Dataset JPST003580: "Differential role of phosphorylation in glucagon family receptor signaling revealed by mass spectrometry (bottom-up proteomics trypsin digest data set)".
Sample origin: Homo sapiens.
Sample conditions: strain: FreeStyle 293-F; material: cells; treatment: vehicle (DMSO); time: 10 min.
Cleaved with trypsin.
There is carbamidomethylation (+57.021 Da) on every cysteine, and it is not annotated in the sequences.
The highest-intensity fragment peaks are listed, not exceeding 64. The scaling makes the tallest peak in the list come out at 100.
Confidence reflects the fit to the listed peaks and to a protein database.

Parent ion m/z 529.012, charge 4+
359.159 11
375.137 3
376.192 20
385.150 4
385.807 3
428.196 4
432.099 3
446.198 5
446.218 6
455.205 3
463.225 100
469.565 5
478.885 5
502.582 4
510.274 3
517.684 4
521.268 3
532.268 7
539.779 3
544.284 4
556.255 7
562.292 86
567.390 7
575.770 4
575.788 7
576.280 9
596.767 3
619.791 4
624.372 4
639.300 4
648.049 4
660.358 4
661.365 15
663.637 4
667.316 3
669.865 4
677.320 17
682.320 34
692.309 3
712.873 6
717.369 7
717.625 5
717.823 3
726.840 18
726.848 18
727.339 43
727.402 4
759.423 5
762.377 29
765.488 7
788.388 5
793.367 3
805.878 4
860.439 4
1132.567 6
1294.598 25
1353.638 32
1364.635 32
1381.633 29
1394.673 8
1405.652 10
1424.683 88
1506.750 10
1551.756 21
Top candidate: GRGGGGGGFRGFSSGSAVVSGGSR 0.90
Modifications: none; Formula: C86H137N33O30; Calculated monoisotopic mass: 2112.0209 Da; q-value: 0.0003; Organism: Homo sapiens; Residues whose order the peaks leave open: G1-G8, F9-F12, S14-G15, G21-R24
Fragment matches:
359.159 11 ?
375.137 3 ?
376.192 20 y4
385.150 4 ?
385.807 3 ?
428.196 4 ?
432.099 3 ?
446.198 5 y5-17
446.218 6 ?
455.205 3 ?
463.225 100 y5
469.565 5 ?
478.885 5 ?
502.582 4 ?
510.274 3 ?
517.684 4 ?
521.268 3 ?
532.268 7 b12^2+
539.779 3 ?
544.284 4 y6-18
556.255 7 b8
562.292 86 y6
567.390 7 ?
575.770 4 b13^2+
575.788 7 ?
576.280 9 ?
596.767 3 ?
619.791 4 ?
624.372 4 ?
639.300 4 b15-17^2+
648.049 4 ?
660.358 4 ?
661.365 15 y7
663.637 4 ?
667.316 3 ?
669.865 4 ?
677.320 17 ?
682.320 34 b16-18^2+
692.309 3 ?
712.873 6 ?
717.369 7 ?
717.625 5 ?
717.823 3 b17-18^2+
726.840 18 b17^2+
726.848 18 ?
727.339 43 ?
727.402 4 ?
759.423 5 ?
762.377 29 ?
765.488 7 ?
788.388 5 ?
793.367 3 ?
805.878 4 ?
860.439 4 ?
1132.567 6 ?
1294.598 25 b15
1353.638 32 a16
1364.635 32 ?
1381.633 29 b16
1394.673 8 ?
1405.652 10 ?
1424.683 88 ?
1506.750 10 ?
1551.756 21 b18